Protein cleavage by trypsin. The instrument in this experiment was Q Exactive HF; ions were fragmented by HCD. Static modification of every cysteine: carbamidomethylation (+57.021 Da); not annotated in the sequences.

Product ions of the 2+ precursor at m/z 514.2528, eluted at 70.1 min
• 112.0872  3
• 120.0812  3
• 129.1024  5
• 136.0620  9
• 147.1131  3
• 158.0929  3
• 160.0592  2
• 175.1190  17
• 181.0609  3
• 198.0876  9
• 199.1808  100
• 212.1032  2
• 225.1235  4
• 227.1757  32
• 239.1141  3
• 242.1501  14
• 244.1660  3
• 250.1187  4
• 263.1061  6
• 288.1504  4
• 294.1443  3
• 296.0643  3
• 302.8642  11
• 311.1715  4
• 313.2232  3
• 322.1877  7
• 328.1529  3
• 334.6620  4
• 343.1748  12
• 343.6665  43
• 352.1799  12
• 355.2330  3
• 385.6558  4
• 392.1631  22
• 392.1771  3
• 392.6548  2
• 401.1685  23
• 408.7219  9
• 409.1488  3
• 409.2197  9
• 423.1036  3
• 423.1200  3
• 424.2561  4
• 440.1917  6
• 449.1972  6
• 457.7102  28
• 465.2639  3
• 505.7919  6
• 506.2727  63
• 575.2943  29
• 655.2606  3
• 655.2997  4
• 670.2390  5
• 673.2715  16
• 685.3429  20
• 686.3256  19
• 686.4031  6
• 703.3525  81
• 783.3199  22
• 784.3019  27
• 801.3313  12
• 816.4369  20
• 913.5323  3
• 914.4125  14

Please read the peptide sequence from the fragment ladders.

For precursor m/z 514.2528 and charge 2+: neutral mass 1026.491 Da.

y series | from C-terminus | start H2O + H+ (19.018):
y1 175.1190: +156.1012 = R
y2 322.1877: +147.0687 = F
y3 409.2197: +87.0320 = S
y4 506.2727: +97.0530 = P
y5 673.2715: +166.9988 = S(+79.97)
y6 801.3313: +128.0598 = Q
y7 914.4125: +113.0812 = L/I
Step from the last y ion to MH+: 113.09 = L/I

b ions, from the N-terminus, starting at a proton (1.007):
b2 227.1757: +226.1684 = tentatively L/I + L/I
b3 355.2330: +128.0573 = Q

The peptide matched here is ILQS(ph)PSFR; its mass is calculated as 1026.490 Da. The ladders do not distinguish L from I.

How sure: firm
Peaks accounted for: imm. R-17 (112.0872), imm. F (120.0812), y1-17 (158.0929), y1 (175.1190), a2 (199.1808), b2 (227.1757), internal LQ (242.1501), y5-98^2 (288.1504), internal QS(ph) (296.0643), y2 (322.1877), y6-98^2 (352.1799), b3 (355.2330), y6-18^2 (392.1631), y6-17^2 (392.6548), y6^2 (401.1685), y7-98^2 (408.7219), internal LQS(ph) (409.1488), y3 (409.2197), b4-98 (424.2561), y7-17^2 (449.1972), y7^2 (457.7102), p-98^2 (465.2639), y4 (506.2727), y5-98 (575.2943), y5-18 (655.2606), y5 (673.2715), y6-98 (703.3525), y6-18 (783.3199), y6-17 (784.3019), y6 (801.3313), y7-98 (816.4369), y7 (914.4125)